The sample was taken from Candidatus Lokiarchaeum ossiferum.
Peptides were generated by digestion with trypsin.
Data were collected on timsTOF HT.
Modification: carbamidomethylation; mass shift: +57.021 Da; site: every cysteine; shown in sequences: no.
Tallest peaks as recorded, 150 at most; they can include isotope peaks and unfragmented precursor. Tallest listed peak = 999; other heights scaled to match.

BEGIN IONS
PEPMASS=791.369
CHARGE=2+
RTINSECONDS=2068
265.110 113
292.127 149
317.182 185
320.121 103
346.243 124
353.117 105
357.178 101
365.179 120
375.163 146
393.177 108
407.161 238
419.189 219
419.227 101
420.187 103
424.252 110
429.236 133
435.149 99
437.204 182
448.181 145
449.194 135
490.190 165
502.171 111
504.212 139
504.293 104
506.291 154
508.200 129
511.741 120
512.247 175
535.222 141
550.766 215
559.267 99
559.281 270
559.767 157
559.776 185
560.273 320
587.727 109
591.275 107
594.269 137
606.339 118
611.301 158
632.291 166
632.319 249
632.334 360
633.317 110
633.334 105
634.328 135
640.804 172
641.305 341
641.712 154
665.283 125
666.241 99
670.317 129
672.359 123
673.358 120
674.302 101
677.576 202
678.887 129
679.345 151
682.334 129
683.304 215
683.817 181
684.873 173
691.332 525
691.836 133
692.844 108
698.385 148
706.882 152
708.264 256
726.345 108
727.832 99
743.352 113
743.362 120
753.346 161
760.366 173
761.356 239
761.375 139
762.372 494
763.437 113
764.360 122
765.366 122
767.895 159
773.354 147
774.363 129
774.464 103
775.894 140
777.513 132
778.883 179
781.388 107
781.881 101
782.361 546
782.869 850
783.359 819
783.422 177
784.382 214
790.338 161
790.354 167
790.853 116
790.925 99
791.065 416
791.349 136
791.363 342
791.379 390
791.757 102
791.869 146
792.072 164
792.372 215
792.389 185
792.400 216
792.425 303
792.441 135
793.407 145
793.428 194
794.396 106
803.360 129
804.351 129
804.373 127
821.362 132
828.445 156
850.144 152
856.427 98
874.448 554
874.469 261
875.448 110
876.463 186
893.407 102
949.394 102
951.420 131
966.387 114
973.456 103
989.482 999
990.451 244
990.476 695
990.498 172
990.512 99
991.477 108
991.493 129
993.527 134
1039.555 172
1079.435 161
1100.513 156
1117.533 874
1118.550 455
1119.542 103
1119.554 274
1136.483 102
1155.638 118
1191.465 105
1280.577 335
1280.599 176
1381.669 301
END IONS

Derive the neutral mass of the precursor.
Take the m/z, subtract 1.00728, multiply what remains by 2, and you get 1580.723 Da.

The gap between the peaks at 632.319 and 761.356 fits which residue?
The peaks are 129.037 apart, matching glutamate (E) with residue mass 129.043.

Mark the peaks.
int(QDL) 357.178 | int(TYQ-18) 375.163 | int(TYQ) 393.177 | int(TYQD) 508.200 | y9-17^2 550.766 | y9^2 559.281 | y10-17^2 632.291 | y5 632.319 | y5 iso1 633.317 | y10^2 640.804 | y11-18^2 682.334 | y11^2 691.332 | y11^2 iso1 691.836 | y6-18 743.352 | y6 761.356 | parent-18^2 782.361 | parent-17^2 782.869 | parent^2 791.363 | parent^2 iso1 791.869 | parent^2 iso2 792.372 | b7-18 803.360 | b7-17 804.351 | b7 821.362 | y7-18 856.427 | y7 874.448 | y7 iso1 875.448 | y8 989.482 | b9 1079.435 | y9-17 1100.513 | y9 1117.533 | b10-17 1191.465 | y10 1280.599 | y11 1381.669

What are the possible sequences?
AETYQDLEEENLK [confident]

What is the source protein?
Chromosome partition protein Smc (NEF87_001709, A0ABY6HS80), residues 165 to 177.

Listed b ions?
b7 and b9.

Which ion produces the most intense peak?
The peak at m/z 989.482 is assigned to y8, which represents the last 8 residues (DLEEENLK), charge 1+.